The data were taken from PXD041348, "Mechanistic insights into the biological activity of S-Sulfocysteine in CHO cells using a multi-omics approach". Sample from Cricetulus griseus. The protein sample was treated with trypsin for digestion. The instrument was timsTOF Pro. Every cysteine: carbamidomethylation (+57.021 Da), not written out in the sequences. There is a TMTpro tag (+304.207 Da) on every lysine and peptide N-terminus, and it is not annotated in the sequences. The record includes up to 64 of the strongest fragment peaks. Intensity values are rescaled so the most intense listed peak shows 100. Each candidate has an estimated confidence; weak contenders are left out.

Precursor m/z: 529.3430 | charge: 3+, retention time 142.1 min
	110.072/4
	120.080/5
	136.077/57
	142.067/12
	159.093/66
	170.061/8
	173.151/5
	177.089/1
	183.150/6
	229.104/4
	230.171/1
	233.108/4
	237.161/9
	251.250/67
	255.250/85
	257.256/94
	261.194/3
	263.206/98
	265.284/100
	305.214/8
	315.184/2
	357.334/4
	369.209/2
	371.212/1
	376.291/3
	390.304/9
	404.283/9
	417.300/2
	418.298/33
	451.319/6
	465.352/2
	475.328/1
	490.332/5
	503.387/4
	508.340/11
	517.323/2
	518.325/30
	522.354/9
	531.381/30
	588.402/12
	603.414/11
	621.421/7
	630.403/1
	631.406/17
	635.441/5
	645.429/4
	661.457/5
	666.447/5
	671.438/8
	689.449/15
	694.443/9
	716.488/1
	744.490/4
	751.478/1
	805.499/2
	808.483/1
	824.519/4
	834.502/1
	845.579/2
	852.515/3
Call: LLGTYILGK [99%]
Calculated mass: 1585.0100 Da; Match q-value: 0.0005; Order taken from the database: none
Ion assignments: 136.077 = immonium Y, 418.298 = b1, 531.381 = b2, 689.449 = b4, 588.402 = b3, 603.414 = y3-H2O, 508.340 = y2, 390.304 = a1, 305.214 = tag ion, 671.438 = b4-H2O, 621.421 = y3, 451.319 = y1, 661.457 = a4, 490.332 = y2-H2O, 503.387 = a2, 824.519 = a5, 852.515 = b5, 834.502 = b5-H2O